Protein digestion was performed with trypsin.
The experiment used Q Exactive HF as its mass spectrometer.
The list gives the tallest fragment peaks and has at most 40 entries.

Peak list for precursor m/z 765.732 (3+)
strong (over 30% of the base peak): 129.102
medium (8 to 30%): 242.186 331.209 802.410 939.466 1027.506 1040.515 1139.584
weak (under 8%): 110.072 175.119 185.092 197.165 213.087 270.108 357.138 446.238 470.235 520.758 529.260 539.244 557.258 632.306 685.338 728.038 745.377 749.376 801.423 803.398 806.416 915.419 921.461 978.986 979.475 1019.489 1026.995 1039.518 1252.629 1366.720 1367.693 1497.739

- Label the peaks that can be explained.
  y1 175.119
y3 331.209
y4 446.238
y6 632.306
y7 745.377
y8 802.410
y9 939.466
y9^2 470.235
y10 1040.515
y10^2 520.758
y11 1139.584
y13 1366.720
y14 1497.739
y14^2 749.376
y18^2 921.461
y19^2 978.986
y20^2 1027.506
y20^3 685.338
y21^3 728.038
b2 242.186
y5-H2O 557.258
internal-PD-CO 185.092
internal-PD 213.087
internal-PDG 270.108
internal-PDGS 357.138
imm(H) 110.072

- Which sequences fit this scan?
  IKPDGSSLMNIVTHGIGEN(+0.98)GVR
How sure: very strong